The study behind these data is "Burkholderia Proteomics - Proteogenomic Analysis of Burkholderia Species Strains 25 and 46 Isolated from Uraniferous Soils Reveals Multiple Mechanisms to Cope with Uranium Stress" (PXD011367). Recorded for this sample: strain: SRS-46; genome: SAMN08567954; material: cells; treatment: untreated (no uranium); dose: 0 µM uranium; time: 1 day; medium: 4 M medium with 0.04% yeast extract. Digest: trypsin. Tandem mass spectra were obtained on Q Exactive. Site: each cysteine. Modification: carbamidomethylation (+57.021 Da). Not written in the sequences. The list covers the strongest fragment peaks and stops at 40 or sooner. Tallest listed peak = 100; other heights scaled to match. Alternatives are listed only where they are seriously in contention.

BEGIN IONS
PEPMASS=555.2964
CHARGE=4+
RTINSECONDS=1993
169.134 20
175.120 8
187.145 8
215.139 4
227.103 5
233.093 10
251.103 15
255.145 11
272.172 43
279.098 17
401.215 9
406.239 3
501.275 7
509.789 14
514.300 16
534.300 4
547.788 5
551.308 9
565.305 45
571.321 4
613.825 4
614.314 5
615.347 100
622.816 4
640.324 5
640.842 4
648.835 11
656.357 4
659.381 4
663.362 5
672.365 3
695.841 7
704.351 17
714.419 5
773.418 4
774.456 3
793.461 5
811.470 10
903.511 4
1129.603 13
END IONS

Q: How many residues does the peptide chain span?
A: It contains 18 residues.

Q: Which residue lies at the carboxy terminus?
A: Arginine, i.e. R.

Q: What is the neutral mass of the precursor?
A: Multiplying (m/z − 1.00728) by 4 gives a neutral mass of 2217.156 Da.

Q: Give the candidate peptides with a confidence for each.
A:
- YDPEEKRVVYQPVTIEPR [high]

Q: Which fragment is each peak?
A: 175.120 = y1+ | 272.172 = y2+ | 401.215 = y3+ | 514.300 = y4+ | 615.347 = y5+ | 714.419 = y6+ | 811.470 = y7+ | 406.239 = y7++ | 279.098 = b2+ | 640.324 = b10++ | 704.351 = b11++ | 255.145 = y2-NH3+ | 793.461 = y7-H2O+ | 695.841 = b11-NH3++ | 251.103 = a2+ | 187.145 = internal-TI-CO | 215.139 = internal-TI | 227.103 = internal-PE

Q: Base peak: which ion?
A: The ion at m/z 615.347 is y5+, corresponding to the last 5 residues (TIEPR), charge 1+.

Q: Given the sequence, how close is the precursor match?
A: +6.1 ppm, based on a calculated m/z of 555.2930.

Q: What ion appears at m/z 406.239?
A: Ion y7++ is the peak at m/z 406.239: the last 7 residues (PVTIEPR), charge 2+.

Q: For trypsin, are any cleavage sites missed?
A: n = 2; after K6 and R7.